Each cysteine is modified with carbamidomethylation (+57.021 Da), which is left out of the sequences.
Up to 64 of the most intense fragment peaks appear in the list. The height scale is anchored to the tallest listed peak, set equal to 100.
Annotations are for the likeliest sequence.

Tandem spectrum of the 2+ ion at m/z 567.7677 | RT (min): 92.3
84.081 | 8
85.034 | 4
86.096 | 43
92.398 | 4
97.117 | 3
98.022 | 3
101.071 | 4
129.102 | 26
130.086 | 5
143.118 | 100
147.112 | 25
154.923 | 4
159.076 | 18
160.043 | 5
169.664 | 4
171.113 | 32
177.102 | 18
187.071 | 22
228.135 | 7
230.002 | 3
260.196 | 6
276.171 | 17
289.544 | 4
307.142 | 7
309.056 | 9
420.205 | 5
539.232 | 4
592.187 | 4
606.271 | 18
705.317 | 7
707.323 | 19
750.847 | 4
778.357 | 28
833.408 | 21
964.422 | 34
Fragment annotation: 143.118 (a2); 86.096 (immonium L/I); 964.422 (y10); 171.113 (b2); 778.357 (y8); 129.102 (y1-H2O); 147.112 (y1); 187.071 (int(GE)); 707.323 (y7); 159.076 (int(TG)); 606.271 (y6); 84.081 (immonium K-NH3); 228.135 (b3); 130.086 (y1-NH3); 420.205 (y4)
Interpretation: GIGEATGEDSAK, high
Mods: none
Molecular formula: C45H75N13O21
Precursor error: +0.7 ppm
Cleavages seen: 7 of 11
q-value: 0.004
Cleavage: one end was not made by the enzyme

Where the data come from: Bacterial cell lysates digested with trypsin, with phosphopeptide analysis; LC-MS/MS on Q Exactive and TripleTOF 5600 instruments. The sample: organism: Helicobacter pylori. Proteolytic enzyme: trypsin.